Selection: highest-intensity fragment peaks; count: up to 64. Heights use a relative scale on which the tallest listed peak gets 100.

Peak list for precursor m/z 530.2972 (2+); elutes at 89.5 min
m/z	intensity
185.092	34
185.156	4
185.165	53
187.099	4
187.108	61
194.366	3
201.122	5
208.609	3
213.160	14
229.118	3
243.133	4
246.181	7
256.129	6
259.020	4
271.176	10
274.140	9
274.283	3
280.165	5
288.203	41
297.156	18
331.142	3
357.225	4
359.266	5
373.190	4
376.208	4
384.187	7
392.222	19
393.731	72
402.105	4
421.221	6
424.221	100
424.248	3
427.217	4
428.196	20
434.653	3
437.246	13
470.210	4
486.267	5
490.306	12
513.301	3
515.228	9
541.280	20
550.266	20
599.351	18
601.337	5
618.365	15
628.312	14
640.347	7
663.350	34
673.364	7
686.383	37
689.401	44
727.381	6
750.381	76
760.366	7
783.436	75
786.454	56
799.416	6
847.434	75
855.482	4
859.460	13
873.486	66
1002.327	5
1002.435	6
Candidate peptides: {"SVSPAQMIVK": "99%"}
Mods: none
Monoisotopic mass: 1058.5794 Da
Precursor mass error: +0.4 ppm
Explained peaks:
187.108  b2
246.181  y2
256.129  b3-H2O
274.140  b3
297.156  int(PAQ)
331.142  int(AQM)
359.266  y3
373.190  int(QMI)
384.187  int(SPAQ)
393.731  y7²⁺
424.221  b5-H2O
428.196  int(PAQM)
437.246  y8²⁺
490.306  y4
541.280  int(PAQMI)
601.337  y5-NH3
618.365  y5
640.347  int(PAQMIV)
689.401  y6
786.454  y7
855.482  y8-H2O
873.486  y8
Likely also present: IVPSLEM[Oxidation]VR (2+), giving b2 213.160, y3 421.221, y4 550.266, y5 663.350, y6 750.381, y7 847.434

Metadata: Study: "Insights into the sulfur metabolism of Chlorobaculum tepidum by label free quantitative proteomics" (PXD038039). The sample was obtained from Chlorobaculum tepidum TLS. Sample details: material: whole cell lysate; time: 40 hours post incubation. Cleavage enzyme: trypsin. Fragmentation type: HCD.